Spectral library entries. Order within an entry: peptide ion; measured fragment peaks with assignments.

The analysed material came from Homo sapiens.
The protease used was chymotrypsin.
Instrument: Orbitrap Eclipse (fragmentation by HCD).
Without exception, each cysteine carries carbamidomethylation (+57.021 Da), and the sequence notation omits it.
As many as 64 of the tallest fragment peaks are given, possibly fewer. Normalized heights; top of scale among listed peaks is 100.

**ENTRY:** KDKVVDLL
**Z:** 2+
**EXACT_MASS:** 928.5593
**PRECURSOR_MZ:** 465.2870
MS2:
120.080 -> 14.7;
129.102 -> 16.7;
130.065 -> 11.1;
132.102 -> 16.8 [y1];
136.075 -> 5.6;
143.118 -> 8.5;
159.091 -> 15.1;
166.086 -> 6.4;
168.076 -> 5.2;
169.060 -> 4.0;
170.060 -> 43.5;
171.113 -> 9.1;
173.128 -> 6.7;
182.081 -> 5.4;
183.113 -> 3.6;
183.149 -> 3.0;
186.087 -> 31.4;
200.139 -> 4.6;
201.123 -> 20.7;
229.118 -> 5.4;
238.118 -> 4.1;
239.117 -> 8.9;
244.129 -> 3.1 [b2];
245.186 -> 5.2 [y2];
248.105 -> 3.1;
254.150 -> 4.3;
256.144 -> 11.1;
267.113 -> 9.0;
279.134 -> 100.0;
279.168 -> 7.7;
280.173 -> 14.4;
284.139 -> 8.7;
295.165 -> 8.3;
297.156 -> 5.2;
300.174 -> 3.4;
317.114 -> 12.7;
333.155 -> 3.6;
334.159 -> 7.6;
334.684 -> 4.4 [b6-NH3²⁺];
343.198 -> 9.1 [b6²⁺];
372.224 -> 3.3 [b3];
377.230 -> 6.3;
385.742 -> 9.1;
391.754 -> 5.2;
402.178 -> 4.2;
420.193 -> 4.6;
442.270 -> 3.5;
447.242 -> 12.3;
448.187 -> 25.1;
453.283 -> 4.8 [b4-H2O];
454.274 -> 3.1;
456.776 -> 2.9 [precursor-NH3²⁺];
471.292 -> 6.5 [b4];
557.295 -> 3.6;
570.361 -> 6.9 [b5];
588.303 -> 3.6;
668.367 -> 3.7 [b6-NH3];
669.342 -> 4.0;
682.378 -> 3.3;
685.388 -> 19.4 [b6];
687.420 -> 2.9;
699.403 -> 4.4;
701.387 -> 7.1;
798.472 -> 10.3 [b7]
Confidence in the match: confident

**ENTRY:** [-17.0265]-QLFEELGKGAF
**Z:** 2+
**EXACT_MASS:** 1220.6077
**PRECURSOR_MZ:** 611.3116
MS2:
120.081 -> 100.0 [imm F];
129.102 -> 15.6;
166.086 -> 41.8 [y1];
171.113 -> 3.3 [int. LG];
181.558 -> 3.4;
186.124 -> 20.6 [int. GK];
197.129 -> 8.3 [a2];
225.125 -> 2.7 [b2];
228.135 -> 3.4;
237.124 -> 3.5 [y2];
241.082 -> 5.4 [int. EE-H2O];
243.143 -> 1.8;
249.124 -> 11.1 [int. FE-CO];
259.093 -> 22.6 [int. EE];
263.139 -> 3.8;
277.119 -> 43.9 [int. FE];
285.156 -> 3.8;
286.188 -> 2.7;
299.208 -> 6.6 [int. LGK];
314.181 -> 8.7 [int. GKGA];
344.197 -> 6.4 [a3];
347.209 -> 2.0;
354.167 -> 2.4;
356.230 -> 4.2 [int. LGKG];
360.157 -> 2.2;
372.191 -> 26.3 [b3];
388.151 -> 5.5 [int. FEE-H2O];
399.272 -> 2.7;
406.161 -> 22.9 [int. FEE];
422.240 -> 11.1 [y4];
427.266 -> 12.6;
428.260 -> 2.2;
444.226 -> 2.4;
467.261 -> 2.5;
473.241 -> 3.2 [a4];
479.262 -> 46.4 [y5];
485.272 -> 2.6;
501.235 -> 18.6 [b4];
538.299 -> 4.7;
539.292 -> 1.8;
556.309 -> 7.1;
557.299 -> 2.2;
574.334 -> 2.2;
584.269 -> 2.0;
592.345 -> 29.2 [y6];
596.306 -> 2.4;
614.315 -> 2.0;
630.277 -> 11.2 [b5];
667.342 -> 4.1;
685.352 -> 4.3;
703.377 -> 12.0 [y7-H2O];
721.388 -> 18.9 [y7];
743.362 -> 3.2 [b6];
749.354 -> 1.9;
800.384 -> 2.1 [b7];
814.409 -> 3.5;
832.419 -> 11.2 [y8-H2O];
845.405 -> 4.5;
846.403 -> 9.7;
850.429 -> 12.5 [y8];
967.487 -> 7.9 [b9-H2O];
985.498 -> 15.6 [b9];
1028.538 -> 4.5 [a10];
1056.533 -> 8.9 [b10]
Confidence in the match: confident

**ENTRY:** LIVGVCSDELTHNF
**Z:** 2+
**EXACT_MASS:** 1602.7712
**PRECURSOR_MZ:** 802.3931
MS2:
120.081 -> 12.5 [imm F];
129.102 -> 13.5 [int. VG-CO];
133.043 -> 8.7 [imm C(cam)];
157.097 -> 10.8 [int. VG];
181.557 -> 7.8;
182.081 -> 6.8;
185.092 -> 5.8;
185.165 -> 6.3;
199.107 -> 7.2;
199.180 -> 100.0 [a2];
217.134 -> 7.0;
218.150 -> 12.1;
227.103 -> 14.5;
227.175 -> 95.5 [b2];
239.114 -> 10.3 [int. TH];
245.128 -> 9.1;
252.108 -> 5.9 [int. HN];
256.165 -> 14.4 [int. VGV];
263.102 -> 5.6 [y2-NH3];
263.138 -> 8.5;
270.181 -> 14.0 [int. IVG];
317.128 -> 6.5 [int. GVC];
326.244 -> 6.3 [b3];
341.255 -> 6.6;
369.251 -> 9.8 [int. IVGV];
383.266 -> 19.4 [b4];
417.189 -> 43.4 [y3];
433.208 -> 5.8;
444.246 -> 23.0;
454.339 -> 6.2;
518.236 -> 24.2 [y4];
526.208 -> 6.2;
528.212 -> 9.1;
545.292 -> 7.4;
561.732 -> 8.1 [y9²⁺];
631.321 -> 11.7 [y5];
689.310 -> 5.9 [y12²⁺];
760.365 -> 7.3 [y6];
797.341 -> 6.1;
820.869 -> 6.4;
843.330 -> 8.2;
860.419 -> 7.0;
875.389 -> 10.5 [y7];
933.934 -> 6.9;
934.434 -> 17.0;
957.373 -> 10.1;
962.422 -> 36.1 [y8];
990.978 -> 6.2;
999.423 -> 8.8;
1046.511 -> 9.4;
1055.498 -> 11.0;
1098.499 -> 7.2;
1104.444 -> 6.6 [y9-H2O];
1105.420 -> 13.5 [y9-NH3];
1113.465 -> 12.2;
1122.452 -> 73.8 [y9];
1212.535 -> 7.7;
1221.517 -> 13.8 [y10];
1260.529 -> 8.1 [y11-H2O];
1261.520 -> 12.5 [y11-NH3];
1278.539 -> 78.4 [y11];
1359.604 -> 6.0 [y12-H2O];
1360.599 -> 8.8 [y12-H2O isotope];
1377.606 -> 45.9 [y12]
Confidence in the match: confident

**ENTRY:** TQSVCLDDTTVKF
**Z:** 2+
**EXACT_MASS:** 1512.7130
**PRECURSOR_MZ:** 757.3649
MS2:
129.102 -> 95.3;
131.118 -> 13.0;
136.076 -> 8.3;
159.091 -> 10.2;
166.086 -> 9.8 [y1];
171.076 -> 10.7;
171.113 -> 11.3;
181.563 -> 25.9;
182.081 -> 8.6;
187.107 -> 50.7;
195.076 -> 23.4;
212.102 -> 14.3 [b2-H2O];
213.087 -> 9.9 [b2-NH3];
213.161 -> 9.4;
217.081 -> 9.3;
228.170 -> 11.0;
230.113 -> 63.9 [b2];
242.150 -> 16.9;
244.091 -> 8.8;
270.181 -> 39.1;
276.101 -> 48.6;
276.133 -> 10.3;
277.118 -> 11.9;
294.181 -> 18.8 [y2];
299.135 -> 28.0 [b3-H2O];
315.202 -> 9.9;
317.147 -> 20.0 [b3];
355.198 -> 9.4;
355.270 -> 10.8;
357.175 -> 18.3;
369.251 -> 12.8;
383.266 -> 39.0;
482.338 -> 10.7;
486.288 -> 15.2;
600.223 -> 9.1;
603.171 -> 9.3;
713.380 -> 8.2;
743.385 -> 18.0;
763.292 -> 17.7;
787.328 -> 9.9 [b7-NH3];
789.253 -> 9.0;
794.478 -> 14.5;
825.399 -> 12.7 [y7];
831.428 -> 12.8;
856.471 -> 9.0;
893.547 -> 15.9;
917.338 -> 14.5;
930.489 -> 12.5;
938.490 -> 15.9 [y8];
952.553 -> 13.9;
985.511 -> 8.7;
1028.455 -> 9.2;
1098.511 -> 35.4 [y9];
1099.535 -> 14.7;
1100.536 -> 100.0;
1106.556 -> 14.1;
1197.588 -> 19.0 [y10];
1199.608 -> 49.1;
1214.614 -> 11.4;
1215.594 -> 8.5;
1216.629 -> 12.4;
1273.552 -> 10.4;
1284.608 -> 43.7 [y11];
1327.699 -> 32.6
Confidence in the match: confident

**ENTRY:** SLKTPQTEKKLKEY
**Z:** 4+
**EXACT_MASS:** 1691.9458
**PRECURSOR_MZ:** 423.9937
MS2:
120.081 -> 5.5;
129.102 -> 100.0;
136.076 -> 30.8 [imm Y];
147.112 -> 3.9;
156.077 -> 5.0;
165.054 -> 8.1;
173.128 -> 49.1 [a2];
181.570 -> 4.3;
182.081 -> 12.9 [y1];
183.149 -> 7.3;
185.128 -> 5.2;
186.124 -> 5.2;
187.108 -> 12.9;
201.124 -> 7.2 [b2];
204.134 -> 10.8;
221.103 -> 5.1;
226.119 -> 6.8;
230.150 -> 5.5;
240.134 -> 9.0;
242.187 -> 8.3;
247.107 -> 5.5;
258.144 -> 6.4;
263.139 -> 6.3;
285.101 -> 4.3;
293.114 -> 11.8 [y2-H2O];
295.159 -> 4.4;
317.218 -> 10.6;
335.671 -> 4.1;
371.229 -> 3.8 [int. LKE];
395.229 -> 5.2;
404.752 -> 4.1 [y6²⁺];
430.268 -> 6.6 [b4];
439.218 -> 6.1 [y3];
473.239 -> 4.1;
484.777 -> 4.3;
492.946 -> 3.8;
498.283 -> 4.1 [y12³⁺];
515.785 -> 9.8;
519.795 -> 6.3 [y8²⁺];
520.796 -> 7.0;
523.798 -> 6.6;
528.806 -> 12.1;
532.808 -> 4.4;
541.809 -> 6.7;
550.823 -> 3.9;
552.302 -> 6.4 [y4];
572.328 -> 52.9;
574.354 -> 14.6;
574.821 -> 4.5 [y9-H2O²⁺];
575.315 -> 9.0 [y9-NH3²⁺];
578.306 -> 6.4;
583.828 -> 7.1 [y9²⁺];
587.291 -> 4.8;
614.830 -> 5.9;
615.334 -> 6.2;
623.347 -> 4.4 [y10-H2O²⁺];
632.351 -> 14.4 [y10²⁺];
680.396 -> 4.5 [y5];
682.869 -> 5.9 [y11²⁺];
808.484 -> 5.6 [y6];
829.465 -> 4.0;
839.474 -> 3.9;
857.487 -> 4.1;
1038.575 -> 5.1 [y8]
Confidence in the match: confident